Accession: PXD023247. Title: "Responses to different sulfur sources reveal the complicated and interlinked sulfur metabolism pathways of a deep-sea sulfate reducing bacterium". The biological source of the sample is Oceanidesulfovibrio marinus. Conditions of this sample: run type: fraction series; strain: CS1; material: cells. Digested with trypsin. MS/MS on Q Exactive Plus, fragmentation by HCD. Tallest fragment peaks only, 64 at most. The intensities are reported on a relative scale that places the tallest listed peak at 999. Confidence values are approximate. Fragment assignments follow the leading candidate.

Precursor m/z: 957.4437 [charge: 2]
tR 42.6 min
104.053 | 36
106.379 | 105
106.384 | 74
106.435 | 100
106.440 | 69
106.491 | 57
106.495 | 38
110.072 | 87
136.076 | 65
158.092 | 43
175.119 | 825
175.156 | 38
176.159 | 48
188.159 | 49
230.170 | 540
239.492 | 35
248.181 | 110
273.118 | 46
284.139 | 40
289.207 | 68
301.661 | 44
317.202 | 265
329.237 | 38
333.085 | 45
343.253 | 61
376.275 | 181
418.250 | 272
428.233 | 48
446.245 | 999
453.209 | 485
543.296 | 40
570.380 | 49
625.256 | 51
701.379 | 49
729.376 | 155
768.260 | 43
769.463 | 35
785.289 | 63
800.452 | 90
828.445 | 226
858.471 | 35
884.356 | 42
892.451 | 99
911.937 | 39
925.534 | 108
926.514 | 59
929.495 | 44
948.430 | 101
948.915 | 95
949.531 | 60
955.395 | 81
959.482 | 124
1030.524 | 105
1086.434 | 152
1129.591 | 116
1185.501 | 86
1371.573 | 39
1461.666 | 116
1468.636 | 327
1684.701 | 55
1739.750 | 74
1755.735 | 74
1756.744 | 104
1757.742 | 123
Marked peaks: y1 +R at 175.119, y3 +YD at 453.209, y5 +GD at 625.256, y6 +C(cam) at 785.289, y7 +V at 884.356, y8 +A at 955.395, y9 +M at 1086.434, y10 +V at 1185.501, y11 +W at 1371.573, y12 +P at 1468.636, b1 +(tmt)-S at 317.202, b2 +E at 446.245, b3 +P at 543.296, b4 +W at 729.376, b5 +V at 828.445, b6 +M at 959.482, b7 +A at 1030.524, b8 +V at 1129.591, b11 +C(cam)GD at 1461.666, b13 +YD at 1739.750, y1-NH3 at 158.092, y2-NH3 at 273.118, y6-NH3 at 768.260, b2-H2O at 428.233, a1 at 289.207, a2 at 418.250, a4 at 701.379, a5 at 800.452, precursor-H2O++ at 948.430, internal PW at 284.139, internal C(cam)GD at 333.085, immonium M at 104.053, immonium Y at 136.076, whole tag at 230.170
Candidate: (tmt)-SEPWVMAVC(cam)GDYDR [near certain, 99%]
Modifications: a TMT 6/10/11-plex tag on the N-terminus and carbamidomethylation on C9
Formula: C80[13C]4H125N20[15N]O26S2
Monoisotopic mass: 1912.8651 Da
Precursor error: +4.1 ppm
Intensity explained: 73%
Measured neutral mass: 1912.873 Da